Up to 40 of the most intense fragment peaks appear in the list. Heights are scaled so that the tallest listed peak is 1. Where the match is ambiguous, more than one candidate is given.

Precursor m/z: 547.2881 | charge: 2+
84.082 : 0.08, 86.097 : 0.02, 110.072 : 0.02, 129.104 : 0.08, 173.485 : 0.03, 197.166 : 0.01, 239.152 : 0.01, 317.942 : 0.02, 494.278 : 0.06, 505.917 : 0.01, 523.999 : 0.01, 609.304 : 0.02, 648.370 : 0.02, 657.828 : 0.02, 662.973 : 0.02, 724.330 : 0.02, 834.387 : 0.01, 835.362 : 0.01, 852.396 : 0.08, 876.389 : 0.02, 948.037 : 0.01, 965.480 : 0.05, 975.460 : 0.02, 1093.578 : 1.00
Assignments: y4 at 494.278 | y5 at 609.304 | y6 at 724.330 | y7 at 852.396 | y8 at 965.480 | y7-H2O at 834.387 | y7-NH3 at 835.362 | precursor at 1093.578 | imm. K-NH3 at 84.082 | imm. L/I at 86.097
Suggested sequence: KIQDDVRGY (99%)
Modified residues: none; Molecular formula: C47H76N14O16; Intensity explained: 82%; Backbone bonds with an ion: 5 of 8; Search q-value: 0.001; Source protein: Polynucleotide 5'-hydroxyl-kinase NOL9 (NOL9, Q5SY16); Residues: 582-590; Neutral mass: 1092.562 Da

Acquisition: The specimen is from Homo sapiens. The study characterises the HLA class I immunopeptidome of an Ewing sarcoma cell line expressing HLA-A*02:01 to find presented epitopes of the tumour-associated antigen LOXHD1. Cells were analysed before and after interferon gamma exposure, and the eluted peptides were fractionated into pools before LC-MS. Recorded for this sample: run type: fraction series; strain: SK-N-MC expressing HLA-A*02:01; material: cells; health: Ewing sarcoma; treatment: untreated; extract: HLA class I peptides (bb7.2 immunoprecipitation); fraction: 2. Take into account that no protease digestion was applied to these peptides. Tandem mass spectra were obtained on Orbitrap Fusion.